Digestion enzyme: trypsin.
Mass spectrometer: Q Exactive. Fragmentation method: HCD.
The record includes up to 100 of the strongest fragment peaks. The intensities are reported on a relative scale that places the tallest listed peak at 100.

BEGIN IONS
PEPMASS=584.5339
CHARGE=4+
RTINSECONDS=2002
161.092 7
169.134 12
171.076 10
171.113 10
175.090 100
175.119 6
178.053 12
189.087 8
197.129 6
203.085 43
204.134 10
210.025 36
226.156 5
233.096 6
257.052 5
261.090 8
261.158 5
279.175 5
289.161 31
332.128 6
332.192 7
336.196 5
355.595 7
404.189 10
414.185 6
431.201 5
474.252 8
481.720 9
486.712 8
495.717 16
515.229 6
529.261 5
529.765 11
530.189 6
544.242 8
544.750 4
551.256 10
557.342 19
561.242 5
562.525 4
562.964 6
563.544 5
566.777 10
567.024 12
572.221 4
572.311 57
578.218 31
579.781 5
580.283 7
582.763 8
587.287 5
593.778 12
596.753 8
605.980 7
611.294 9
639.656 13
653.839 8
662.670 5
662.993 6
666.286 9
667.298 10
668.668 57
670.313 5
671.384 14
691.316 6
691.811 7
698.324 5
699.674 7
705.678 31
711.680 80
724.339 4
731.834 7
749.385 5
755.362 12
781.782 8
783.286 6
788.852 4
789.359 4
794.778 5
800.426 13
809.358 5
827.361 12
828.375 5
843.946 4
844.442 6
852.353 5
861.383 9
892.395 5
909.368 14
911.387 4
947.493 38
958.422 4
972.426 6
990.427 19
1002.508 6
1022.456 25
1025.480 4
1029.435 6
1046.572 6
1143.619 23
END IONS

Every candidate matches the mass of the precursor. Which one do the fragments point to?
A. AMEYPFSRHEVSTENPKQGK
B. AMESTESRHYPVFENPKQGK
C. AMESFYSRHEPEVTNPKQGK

B, that is, AMESTESRHYPVFENPKQGK. Ion matches (b and y): 13 for A, 27 for B and 15 for C.

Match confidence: 0.99
What each peak is: int(ST-CO) = 161.092 | int(PV-CO) = 169.134 | int(ST-H2O) = 171.076 | a2 = 175.090 | int(ST) = 189.087 | int(PV) = 197.129 | b2 = 203.085 | y2 = 204.134 | int(PK) = 226.156 | int(ME-CO) = 233.096 | int(ME) = 261.090 | y5++ = 279.175 | b3 = 332.128 | y3 = 332.192 | y6++ = 336.196 | y8++ = 474.252 | b9++ = 515.229 | y5 = 557.342 | y14+++ = 562.964 | y19++++ = 566.777 | y19++++ iso1 = 567.024 | y10++ = 572.311 | precursor-NH3++++ = 580.283 | b10++ = 596.753 | y15+++ = 605.980 | y16+++ = 639.656 | y11++ = 653.839 | y17+++ = 668.668 | y6 = 671.384 | y18+++ = 711.680 | y19+++ = 755.362 | y7 = 800.426 | y14++ = 843.946 | y14++ iso1 = 844.442 | b8 = 892.395 | y8 = 947.493 | y17++ = 1002.508 | b9 = 1029.435 | y9 = 1046.572 | y10 = 1143.619